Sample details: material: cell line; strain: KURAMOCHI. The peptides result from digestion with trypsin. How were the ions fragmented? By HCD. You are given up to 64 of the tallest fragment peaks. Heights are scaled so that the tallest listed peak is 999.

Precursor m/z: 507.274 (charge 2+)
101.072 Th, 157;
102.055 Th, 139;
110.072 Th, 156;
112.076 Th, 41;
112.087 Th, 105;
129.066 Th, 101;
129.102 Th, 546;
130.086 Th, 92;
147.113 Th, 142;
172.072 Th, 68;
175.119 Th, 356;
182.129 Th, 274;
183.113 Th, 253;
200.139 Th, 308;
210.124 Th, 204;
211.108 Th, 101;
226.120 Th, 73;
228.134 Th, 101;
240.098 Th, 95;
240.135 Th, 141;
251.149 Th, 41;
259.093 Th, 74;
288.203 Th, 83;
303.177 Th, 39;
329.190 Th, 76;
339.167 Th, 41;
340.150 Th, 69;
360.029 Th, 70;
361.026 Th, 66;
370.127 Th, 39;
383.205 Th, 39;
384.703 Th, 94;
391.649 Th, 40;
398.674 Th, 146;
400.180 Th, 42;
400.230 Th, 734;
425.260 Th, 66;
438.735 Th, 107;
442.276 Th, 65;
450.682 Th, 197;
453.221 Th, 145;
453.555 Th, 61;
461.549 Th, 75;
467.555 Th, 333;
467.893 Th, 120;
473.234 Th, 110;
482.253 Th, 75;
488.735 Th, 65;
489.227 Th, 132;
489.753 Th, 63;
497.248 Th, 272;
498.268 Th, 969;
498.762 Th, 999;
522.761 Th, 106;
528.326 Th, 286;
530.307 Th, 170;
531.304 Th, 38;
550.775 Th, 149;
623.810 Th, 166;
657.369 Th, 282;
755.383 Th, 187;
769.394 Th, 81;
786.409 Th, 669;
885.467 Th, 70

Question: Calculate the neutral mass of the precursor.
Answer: 1012.533 Da, i.e. (m/z − 1.00728) × 2.

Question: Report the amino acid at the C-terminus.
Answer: Arginine, i.e. R.

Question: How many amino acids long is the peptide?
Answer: 8 residues.

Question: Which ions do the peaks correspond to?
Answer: 175.119 = y1; 303.177 = y2; 400.230 = y3; 528.326 = y4; 657.369 = y5; 329.190 = y5^2; 786.409 = y6; 228.134 = b2; 383.205 = y3-17; 384.703 = y6-18^2; 210.124 = b2-18; 211.108 = b2-17; 339.167 = b3-18; 340.150 = b3-17; 101.072 = a1; 200.139 = a2; 498.268 = precursor-18^2; 498.762 = precursor-17^2; 226.120 = int(PQ); 259.093 = int(EE); 102.055 = imm. E; 112.087 = imm. R-17

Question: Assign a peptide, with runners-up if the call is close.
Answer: QVEEKPQR (0.99)

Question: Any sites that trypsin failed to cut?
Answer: No missed cleavages.